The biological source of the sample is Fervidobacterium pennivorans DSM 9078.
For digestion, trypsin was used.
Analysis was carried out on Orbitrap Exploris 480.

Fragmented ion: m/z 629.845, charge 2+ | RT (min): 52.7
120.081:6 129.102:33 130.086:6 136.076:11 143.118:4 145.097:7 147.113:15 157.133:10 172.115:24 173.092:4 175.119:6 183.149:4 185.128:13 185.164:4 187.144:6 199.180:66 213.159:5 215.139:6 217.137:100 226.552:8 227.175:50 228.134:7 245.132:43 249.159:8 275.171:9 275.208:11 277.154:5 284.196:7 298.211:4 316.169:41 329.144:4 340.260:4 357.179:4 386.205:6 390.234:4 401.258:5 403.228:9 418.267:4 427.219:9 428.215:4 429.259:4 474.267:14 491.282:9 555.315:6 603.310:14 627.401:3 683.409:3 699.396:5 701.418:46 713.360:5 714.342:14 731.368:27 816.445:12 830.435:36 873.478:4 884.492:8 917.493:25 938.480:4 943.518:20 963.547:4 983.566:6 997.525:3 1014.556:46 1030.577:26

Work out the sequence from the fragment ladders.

The precursor's neutral mass is 1257.675 Da, given m/z 629.845 and charge 2+.

Here is the y series, read from the C-terminus and starting from water plus a proton (19.018):
y1 147.113: +128.095 = K
y(n) 275.171: +128.058 = a mass that would fit Q, or A + G
y(n) 403.228: +128.057 = Q
y(n) 474.267: +71.039 = A
y(n) 603.310: +129.043 = E
y(n) 731.368: +128.058 = Q
y(n) 830.435: +99.067 = V
y(n) 943.518: +113.083 = L/I
y(n) 1014.556: +71.038 = A
Subtract the last y ion from the whole peptide (MH+): 244.13 = a mass that would fit F + P, or L/I + M

b series, read from the N-terminus, beginning at a proton (1.007):
b2 245.132: +244.125 = a mass that would fit F + P, or L/I + M
b3 316.169: +71.037 = A

Combined: [gap 244.125]ALVQEAQ[gap 128.058]K. These steps give only the mass of each gap. Mass does not tell L from I, so L stands for either.

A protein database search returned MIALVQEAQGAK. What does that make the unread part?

244.125 = MI (calculated 244.125)
128.058 = GA (calculated 128.059)
Peptide mass: 1257.675 Da (calculated).

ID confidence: 99%
Peak labels: 129.10 (y1-H2O+) | 130.09 (y1-NH3+) | 147.11 (y1+) | 157.13 (internal-IA-CO) | 185.13 (internal-IA) | 185.16 (internal-LV-CO) | 213.16 (internal-LV) | 217.14 (a2+) | 228.13 (internal-VQ) | 245.13 (b2+) | 275.17 (y3+) | 284.20 (internal-ALV) | 298.21 (internal-IAL) | 316.17 (b3+) | 329.14 (internal-QEA) | 357.18 (y7-H2O++) | 386.21 (y4-NH3+) | 403.23 (y4+) | 428.22 (internal-VQEA) | 474.27 (y5+) | 555.32 (y11-H2O++) | 603.31 (y6+) | 713.36 (y7-H2O+) | 714.34 (y7-NH3+) | 731.37 (y7+) | 830.44 (y8+) | 943.52 (y9+) | 997.53 (y10-NH3+) | 1014.56 (y10+)